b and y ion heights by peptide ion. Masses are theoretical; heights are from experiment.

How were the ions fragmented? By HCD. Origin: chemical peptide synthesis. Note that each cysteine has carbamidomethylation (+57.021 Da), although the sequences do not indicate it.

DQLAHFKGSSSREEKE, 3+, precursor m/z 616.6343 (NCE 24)
802.905 <100> y14 2+
746.363 <88> y13 2+
244.093 <75> b2
148.060 <62> y1
710.844 <50> y12 2+
850.921 <38> b15 2+
357.177 <25> b3
642.315 <25> y11 2+
722.352 <12> b13 2+
786.874 <12> b14 2+

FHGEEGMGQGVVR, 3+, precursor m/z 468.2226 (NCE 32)
430.277 <100> y4
615.357 <52> y6
657.263 <46> b6
285.135 <25> b2
175.119 <24> y1
274.187 <20> y2
558.336 <19> y5
788.303 <12> b7
373.256 <10> y3
471.199 <7> b4
342.156 <6> b3
845.325 <5> b8
600.241 <4> b5
746.398 <2> y7
279.672 <1> y5 2+
394.655 <1> b7 2+
423.166 <1> b8 2+

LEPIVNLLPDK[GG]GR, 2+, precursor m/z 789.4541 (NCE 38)
686.358 <100> y5
1026.569 <72> y8
1125.637 <67> y9
474.278 <50> y3
799.442 <50> y6
912.526 <26> y7
243.134 <21> b2
1335.774 <18> y11
1238.722 <10> y10
340.187 <7> b3
175.119 <6> y1
232.140 <4> y2
589.305 <4> y4
453.271 <3> b4
666.382 <2> b6

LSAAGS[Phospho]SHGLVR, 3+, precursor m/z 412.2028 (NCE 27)
444.293 <100> y4
561.259 <98> y11 2+
201.123 <94> b2
482.224 <78> y9 2+
517.743 <78> y10 2+
581.352 <61> y5
175.119 <54> y1
668.384 <36> y6
291.180 <29> y5 2+
274.187 <24> y2
334.696 <17> y6 2+
446.705 <16> y8 2+
387.271 <13> y3
963.441 <10> y9
892.404 <8> y8
418.195 <5> y7 2+
835.382 <5> y7

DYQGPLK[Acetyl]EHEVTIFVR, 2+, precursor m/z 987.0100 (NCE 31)
783.936 <100> y13 2+
1129.600 <90> y9
1000.557 <79> y8
755.425 <67> y12 2+
1566.864 <38> y13
863.499 <35> y7
1299.706 <35> y10
734.456 <30> y6
929.497 <30> y15 2+
635.388 <29> y5
421.256 <24> y3
175.119 <23> y1
650.356 <22> y10 2+
1509.842 <20> y12
534.340 <14> y4
407.156 <11> b3
464.178 <10> b4
847.965 <10> y14 2+
1338.632 <9> b11
1412.790 <9> y11
1239.564 <6> b10
279.098 <5> b2
274.187 <4> y2
706.898 <4> y11 2+
844.420 <4> b7
1110.521 <4> b9
973.463 <3> b8

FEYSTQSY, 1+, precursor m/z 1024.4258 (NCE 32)
277.118 <100> b2
440.182 <32> b3
182.081 <16> y1
397.172 <9> y3
269.113 <8> y2
527.214 <8> b4
498.219 <4> y4
628.261 <2> b5
756.320 <2> b6
585.251 <1> y5

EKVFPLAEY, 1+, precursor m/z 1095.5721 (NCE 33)
592.298 <100> y5
739.366 <34> y6
357.213 <23> b3
504.282 <22> b4
258.145 <14> b2
785.456 <13> b7
382.161 <11> y3
914.498 <9> b8
714.419 <7> b6
182.081 <4> y1
311.124 <3> y2
495.245 <3> y4
601.334 <2> b5
966.529 <1> y8

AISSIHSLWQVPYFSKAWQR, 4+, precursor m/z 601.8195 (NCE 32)
591.806 <100> y9 2+
1182.605 <57> y9
740.716 <34> y18 3+
922.489 <29> y7
185.128 <26> b2
775.421 <25> y6
560.294 <21> y4
461.748 <13> y7 2+
641.341 <13> y10 2+
898.468 <13> y14 2+
543.280 <11> y8 2+
645.000 <11> y15 3+
1085.553 <11> y8
489.257 <9> y3
688.389 <9> y5
798.410 <8> y12 2+
394.873 <7> y9 3+
1123.589 <7> b10
696.367 <6> b7
175.119 <5> y1
388.214 <5> y6 2+
639.340 <5> b17 3+
854.952 <5> y13 2+
995.531 <5> b9
303.178 <4> y2
705.370 <4> y11 2+
809.452 <4> b8
966.997 <4> y15 2+
1281.674 <4> y10
344.698 <3> y5 2+
562.298 <3> b10 2+
272.160 <1> b3
609.336 <1> b6
711.706 <1> y17 3+
778.411 <1> y19 3+

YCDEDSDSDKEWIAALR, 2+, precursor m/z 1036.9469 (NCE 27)
817.886 <100> y14 2+
875.400 <98> y15 2+
430.277 <94> y4
955.415 <88> y16 2+
1390.696 <80> y12
1188.637 <77> y10
729.441 <66> y6
986.578 <66> y8
858.483 <63> y7
324.101 <57> b2
683.198 <51> b5
175.119 <48> y1
1749.793 <48> y15
543.361 <47> y5
1505.723 <47> y13
359.240 <43> y3
1344.453 <35> b11
439.128 <33> b3
695.852 <31> y12 2+
885.257 <29> b7
1303.664 <28> y11
568.171 <26> b4
753.365 <26> y13 2+
1087.316 <26> b9
1101.605 <24> y9
288.203 <22> y2
1643.617 <22> b13
1530.533 <18> b12
1898.775 <14> b16
1634.766 <11> y14
1714.654 <11> b14
1215.411 <9> b10
594.822 <7> y10 2+
972.289 <7> b8

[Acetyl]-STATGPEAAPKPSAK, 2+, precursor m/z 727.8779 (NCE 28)
1052.573 <100> y11
995.552 <89> y10
627.382 <87> y6
402.235 <84> y4
302.135 <76> b3
498.280 <61> y10 2+
526.790 <58> y11 2+
577.314 <51> y12 2+
698.420 <48> y7
1153.621 <48> y12
403.182 <38> b4
769.457 <37> y8
612.833 <17> y13 2+
231.098 <15> b2
663.357 <15> y14 2+
147.113 <11> y1
898.499 <11> y9
757.336 <9> b8
686.299 <8> b7
305.182 <6> y3
530.330 <6> y5
828.373 <6> b9
1224.658 <6> y13
218.150 <5> y2
460.204 <5> b5
654.825 <5> b14 2+
385.232 <2> y8 2+
557.257 <2> b6
1150.574 <1> b12

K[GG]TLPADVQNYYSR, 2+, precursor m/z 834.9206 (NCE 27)
1212.564 <100> y10
457.277 <37> b3
1325.648 <22> y11
663.328 <11> y11 2+
929.448 <11> y7
344.193 <9> b2
606.786 <7> y10 2+
830.379 <7> y6
1044.474 <7> y8
1426.696 <5> y12
702.321 <4> y5
1115.512 <4> y9
425.214 <3> y3
262.151 <2> y2
625.367 <2> b5
704.349 <2> b11 2+
740.394 <1> b6

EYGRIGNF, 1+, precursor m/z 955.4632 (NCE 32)
826.421 <100> y7
790.384 <81> b7
506.236 <61> b4
450.235 <19> y4
663.357 <13> y6
606.336 <10> y5
280.129 <9> y2
293.113 <9> b2